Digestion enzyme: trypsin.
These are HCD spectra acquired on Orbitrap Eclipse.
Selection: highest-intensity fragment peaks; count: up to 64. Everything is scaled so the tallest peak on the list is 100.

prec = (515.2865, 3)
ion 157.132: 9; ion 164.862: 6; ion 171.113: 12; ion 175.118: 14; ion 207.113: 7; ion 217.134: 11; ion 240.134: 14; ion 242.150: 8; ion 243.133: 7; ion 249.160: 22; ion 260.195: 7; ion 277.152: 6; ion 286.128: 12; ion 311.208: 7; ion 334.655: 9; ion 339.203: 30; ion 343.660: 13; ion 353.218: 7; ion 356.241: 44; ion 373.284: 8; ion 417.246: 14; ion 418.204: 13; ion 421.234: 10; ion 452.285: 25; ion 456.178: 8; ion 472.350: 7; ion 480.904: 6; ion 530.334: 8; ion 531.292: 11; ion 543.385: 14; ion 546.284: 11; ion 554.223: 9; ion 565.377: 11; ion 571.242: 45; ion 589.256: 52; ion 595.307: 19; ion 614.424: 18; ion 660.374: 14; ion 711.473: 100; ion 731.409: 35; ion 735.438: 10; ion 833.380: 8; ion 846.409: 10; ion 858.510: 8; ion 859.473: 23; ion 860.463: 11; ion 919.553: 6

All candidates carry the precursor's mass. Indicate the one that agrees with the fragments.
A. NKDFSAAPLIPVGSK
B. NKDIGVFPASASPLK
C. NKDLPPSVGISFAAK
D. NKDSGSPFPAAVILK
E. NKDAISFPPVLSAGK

D, NKDSGSPFPAAVILK.

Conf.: almost certain, 99%
Peak assignments:
m/z 711.47: y7
m/z 589.26: b6
m/z 571.24: b6-H2O
m/z 356.24: y7 2+
m/z 339.20: int(PAAV)
m/z 452.29: int(PAAVI)
m/z 614.42: y6
m/z 240.13: int(PAA)
m/z 543.39: y5
m/z 343.66: b7 2+
m/z 171.11: int(AV)
m/z 286.13: b6-H2O 2+
m/z 334.66: b7-H2O 2+
m/z 833.38: b8
m/z 242.15: int(AAV)
m/z 373.28: y3
m/z 472.35: y4
m/z 260.20: y2